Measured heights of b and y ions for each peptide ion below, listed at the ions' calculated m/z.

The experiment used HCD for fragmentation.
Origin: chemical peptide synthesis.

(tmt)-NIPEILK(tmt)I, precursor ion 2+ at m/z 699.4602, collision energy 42
344.213	9999 = b1
457.297	3200 = b2
489.360	1700 = y2
602.444	1200 = y3
633.913	200 = b7^2
683.393	1000 = b4
715.528	500 = y4
796.477	500 = b5
844.570	200 = y5
909.561	300 = b6
941.623	1899 = y6
1054.707	200 = y7

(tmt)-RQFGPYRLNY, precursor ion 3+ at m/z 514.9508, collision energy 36
182.081	3332 = y1
193.639	3332 = b1^2
257.669	2221 = b2^2
296.124	833 = y2
331.203	1111 = b3^2
359.714	8612 = b4^2
386.271	3889 = b1
408.240	2778 = b5^2
413.216	1111 = y6^2
489.772	8612 = b6^2
514.330	555 = b2
565.309	2778 = y4
567.822	1111 = b7^2
624.364	2221 = b8^2
661.398	555 = b3
718.420	833 = b4
728.373	4167 = y5
825.425	9999 = y6
882.447	8056 = y7
978.536	1111 = b6
1029.515	3056 = y8
1157.574	1111 = y9

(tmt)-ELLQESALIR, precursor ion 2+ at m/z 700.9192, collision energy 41
175.119	9999 = y1
288.203	1100 = y2
359.213	9701 = b1
401.287	800 = y3
472.297	6699 = b2
559.356	5400 = y5
585.381	7499 = b3
688.399	1200 = y6
713.440	5600 = b4
816.457	3000 = y7
842.482	3798 = b5
929.541	7797 = y8
1000.551	5200 = b7
1042.625	6000 = y9
1113.635	2199 = b8

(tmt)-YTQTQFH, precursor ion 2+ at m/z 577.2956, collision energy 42
156.077	9999 = y1
303.145	1600 = y2
393.234	1999 = b1
494.281	2300 = b2
532.251	300 = y4
622.340	3501 = b3
723.387	2800 = b4
851.446	1800 = b5

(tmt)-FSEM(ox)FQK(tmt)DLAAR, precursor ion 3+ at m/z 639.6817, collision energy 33
175.119	5712 = y1
377.239	1428 = b1
430.277	9999 = y4
593.313	1428 = b3
744.384	2856 = b8^2

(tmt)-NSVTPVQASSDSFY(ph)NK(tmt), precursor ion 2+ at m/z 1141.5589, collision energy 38
344.213	4399 = b1
376.276	5600 = y1
431.245	6801 = b2
490.319	2700 = y2
530.314	8998 = b3
631.361	9999 = b4
733.348	1800 = y3
827.482	2400 = b6
880.417	1400 = y4
955.541	1800 = b7
967.449	4399 = y5
1026.578	800 = b8
1082.476	800 = y6
1169.508	1200 = y7
1256.540	1800 = y8
1315.669	900 = b11
1651.757	1000 = y12

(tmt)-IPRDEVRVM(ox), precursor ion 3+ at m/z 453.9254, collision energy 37
166.053	2500 = y1
265.122	625 = y2
298.708	1771 = b3^2
343.254	9999 = b1
356.221	4270 = b4^2
420.742	8022 = b5^2
470.277	4687 = b6^2
509.261	1042 = y8^2
520.291	1666 = y4
548.327	625 = b7^2
597.861	833 = b8^2
649.334	625 = y5
764.361	833 = y6
840.478	312 = b5
939.546	417 = b6

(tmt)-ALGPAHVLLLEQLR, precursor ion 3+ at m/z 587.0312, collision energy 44
175.119	1590 = y1
288.203	341 = y2
301.207	1932 = b1
388.734	2386 = b6^2
414.291	1932 = b2
416.262	909 = y3
438.269	568 = b7^2
471.313	5454 = b3
494.811	227 = b8^2
545.304	568 = y4
568.366	1136 = b4
639.403	9999 = b5
658.388	1250 = y5
771.472	1704 = y6
776.462	341 = b6
884.556	2954 = y7
983.625	1250 = y8
1120.684	114 = y9

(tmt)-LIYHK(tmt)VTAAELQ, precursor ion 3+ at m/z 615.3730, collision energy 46
147.076	5200 = y1
260.160	800 = y2
343.254	5097 = b1
378.734	1899 = b4^2
456.338	6498 = b2
557.363	3401 = b5^2
606.897	1300 = b6^2
619.402	9999 = b3
657.421	1700 = b7^2
692.939	1100 = b8^2
728.458	1100 = b9^2
756.461	1300 = b4
792.979	100 = b10^2

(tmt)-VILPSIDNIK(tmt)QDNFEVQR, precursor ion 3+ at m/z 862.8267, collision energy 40
175.119	3501 = y1
303.178	700 = y2
329.239	9799 = b1
402.246	1899 = y3
442.323	9999 = b2
531.289	500 = y4
555.407	6699 = b3
652.460	200 = b4
678.357	700 = y5
696.875	600 = y9^2
739.492	1400 = b5
753.417	600 = y10^2
776.497	500 = b10^2
792.400	5698 = y6
810.439	2400 = y11^2
840.527	200 = b11^2
852.576	300 = b6
867.952	400 = y12^2
898.040	600 = b12^2
907.427	1000 = y7
924.494	300 = y13^2
955.062	400 = b13^2
967.603	1100 = b7
968.010	300 = y14^2
1016.537	2300 = y15^2
1028.596	200 = b14^2
1035.485	1400 = y8
1073.079	600 = y16^2
1081.646	800 = b8
1093.117	300 = b15^2
1129.621	300 = y17^2
1194.729	300 = b9
1206.681	200 = b17^2
1392.743	800 = y9
1505.827	200 = y10
1619.870	400 = y11
1734.897	200 = y12